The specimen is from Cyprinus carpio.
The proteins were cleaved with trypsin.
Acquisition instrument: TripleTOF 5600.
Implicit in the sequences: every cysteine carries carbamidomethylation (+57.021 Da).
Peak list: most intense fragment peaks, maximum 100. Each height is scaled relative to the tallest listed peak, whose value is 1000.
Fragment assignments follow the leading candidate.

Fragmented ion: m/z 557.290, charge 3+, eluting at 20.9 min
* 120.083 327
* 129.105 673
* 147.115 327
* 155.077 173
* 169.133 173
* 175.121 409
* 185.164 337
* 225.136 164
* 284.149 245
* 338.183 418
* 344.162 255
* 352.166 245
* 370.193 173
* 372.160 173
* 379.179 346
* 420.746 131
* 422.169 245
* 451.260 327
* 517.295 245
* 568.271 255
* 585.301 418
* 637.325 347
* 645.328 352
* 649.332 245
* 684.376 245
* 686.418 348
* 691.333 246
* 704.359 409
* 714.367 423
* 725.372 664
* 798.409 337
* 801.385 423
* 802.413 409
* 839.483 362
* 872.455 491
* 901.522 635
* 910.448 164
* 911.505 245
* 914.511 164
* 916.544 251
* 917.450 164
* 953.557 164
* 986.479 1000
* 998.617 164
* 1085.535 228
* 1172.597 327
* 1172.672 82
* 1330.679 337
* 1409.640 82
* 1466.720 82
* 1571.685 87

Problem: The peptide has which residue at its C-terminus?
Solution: That is lysine (K).

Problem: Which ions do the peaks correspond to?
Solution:
m/z 120.083: immonium F
m/z 147.115: y1
m/z 225.136: b2-H2O
m/z 284.149: b6-H2O++
m/z 568.271: b6-NH3
m/z 585.301: b6
m/z 637.325: y11++
m/z 684.376: b7
m/z 714.367: y13++
m/z 725.372: y6
m/z 798.409: b8
m/z 872.455: y7
m/z 986.479: y8
m/z 1172.597: y10
m/z 1330.679: y12

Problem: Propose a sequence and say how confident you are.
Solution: {"KNPGTSVNFSEFSKK": "99%"}

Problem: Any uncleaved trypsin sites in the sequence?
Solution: Yes, 2; the enzyme did not cut after K1 and K14.

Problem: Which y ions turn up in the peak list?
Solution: y1, y6, y7, y8, y10, y11, y12 and y13.